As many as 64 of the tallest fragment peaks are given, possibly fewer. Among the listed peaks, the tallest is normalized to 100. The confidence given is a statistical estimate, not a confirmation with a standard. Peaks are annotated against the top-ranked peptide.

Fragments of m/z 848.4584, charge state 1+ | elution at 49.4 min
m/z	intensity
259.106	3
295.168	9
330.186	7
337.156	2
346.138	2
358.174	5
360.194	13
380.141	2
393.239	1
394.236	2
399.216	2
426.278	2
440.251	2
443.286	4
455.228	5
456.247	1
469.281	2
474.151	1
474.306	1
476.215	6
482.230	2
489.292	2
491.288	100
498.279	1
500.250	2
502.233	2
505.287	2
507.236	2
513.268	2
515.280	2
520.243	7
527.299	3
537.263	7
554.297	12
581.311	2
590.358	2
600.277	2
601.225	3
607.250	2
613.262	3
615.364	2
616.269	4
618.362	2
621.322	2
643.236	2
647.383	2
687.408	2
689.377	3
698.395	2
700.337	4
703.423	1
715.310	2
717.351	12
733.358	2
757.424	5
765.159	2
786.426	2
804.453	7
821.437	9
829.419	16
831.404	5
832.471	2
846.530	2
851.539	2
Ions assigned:
- 295.168: y2 +YL
- 394.236: y3 +V
- 491.288: y4 +P
- 590.358: y5 +V
- 647.383: y6 +G
- 259.106: b3 +NSG
- 358.174: b4 +V
- 455.228: b5 +P
- 554.297: b6 +V
- 537.263: b6-NH3
- 700.337: b7-NH3
- 360.194: internal PVY
Best match: NSGVPVYL
Probability: 0.99
Modified residues: none
Elemental formula: C39H61N9O12
Calculated mass: 847.4440 Da
Error: +8.4 ppm
Cleavages seen: 5 of 7
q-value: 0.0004
Species: Homo sapiens
Precursor neutral mass: 847.451 Da
Order not fixed by the main ion series: N1-S2, Y7-L8

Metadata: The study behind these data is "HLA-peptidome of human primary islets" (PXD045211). Biological source: Homo sapiens. Sample details: material: pancreatic islets; clinical group: non-diabetic donor; treatment: none (untreated); extract: HLA class I-bound peptides (W6/32 immunoprecipitation). The workflow contained no protease digestion step. Spectrometer: timsTOF SCP.